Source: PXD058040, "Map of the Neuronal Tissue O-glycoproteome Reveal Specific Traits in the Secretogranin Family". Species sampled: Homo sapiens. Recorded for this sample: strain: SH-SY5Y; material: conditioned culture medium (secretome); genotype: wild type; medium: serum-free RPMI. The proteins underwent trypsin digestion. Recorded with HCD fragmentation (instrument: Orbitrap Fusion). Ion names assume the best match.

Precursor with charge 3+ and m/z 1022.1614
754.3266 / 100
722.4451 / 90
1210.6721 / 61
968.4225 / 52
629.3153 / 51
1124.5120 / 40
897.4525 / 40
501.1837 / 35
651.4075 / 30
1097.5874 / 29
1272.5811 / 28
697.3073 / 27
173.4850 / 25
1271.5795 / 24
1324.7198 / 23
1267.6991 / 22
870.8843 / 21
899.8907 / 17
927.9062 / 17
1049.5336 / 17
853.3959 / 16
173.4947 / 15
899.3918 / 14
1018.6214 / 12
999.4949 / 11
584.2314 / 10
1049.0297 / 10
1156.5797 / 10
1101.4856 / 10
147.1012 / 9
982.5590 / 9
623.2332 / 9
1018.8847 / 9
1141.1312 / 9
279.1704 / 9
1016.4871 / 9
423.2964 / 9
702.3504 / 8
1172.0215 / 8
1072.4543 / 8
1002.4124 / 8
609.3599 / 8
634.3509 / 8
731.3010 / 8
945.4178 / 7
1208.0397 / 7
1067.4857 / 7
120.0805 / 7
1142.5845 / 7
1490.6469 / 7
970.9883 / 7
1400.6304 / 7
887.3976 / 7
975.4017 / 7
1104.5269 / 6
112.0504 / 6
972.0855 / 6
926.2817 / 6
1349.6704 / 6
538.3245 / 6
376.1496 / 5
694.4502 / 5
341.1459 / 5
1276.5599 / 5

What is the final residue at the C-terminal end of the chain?
L/I, leucine or isoleucine.

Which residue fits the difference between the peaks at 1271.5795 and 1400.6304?
They sit 129.0509 apart, and that matches glutamate (E) (residue mass 129.0426).

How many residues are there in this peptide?
Peptide length = 28 residues.

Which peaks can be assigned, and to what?
y2 at 279.1704, y3 at 501.1837, y5 at 697.3073, y6 at 754.3266, y7 at 853.3959, y8 at 968.4225, y9 at 1067.4857, y10 at 1124.5120, y11 at 1271.5795, y12 at 1400.6304, b4 at 423.2964, b5 at 538.3245, b6 at 651.4075, b7 at 722.4451, b9 at 982.5590, b10 at 1097.5874, b11 at 1210.6721, b12 at 1267.6991, b13 at 1324.7198, a7 at 694.4502, prec-NH3+++ at 1016.4871, int(PDQ) at 341.1459, int(PYD) at 376.1496, int(PIVDIA) at 609.3599, immonium F at 120.0805, y11 isotope at 1272.5811

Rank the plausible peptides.
#1 LPIVDIAPYDIGGPDQEFGVDVGPVC(cys)FL (0.90)

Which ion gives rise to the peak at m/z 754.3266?
The annotation at m/z 754.3266 is y6, which stands for the last 6 residues (GPVCFL), charge 1+.

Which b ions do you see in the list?
b4, b5, b6, b7, b9, b10, b11, b12 and b13.

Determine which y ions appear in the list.
y2, y3, y5, y6, y7, y8, y9, y10, y11 and y12.

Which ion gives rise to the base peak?
m/z 754.3266: y6, the last 6 residues (GPVCFL), charge 1+.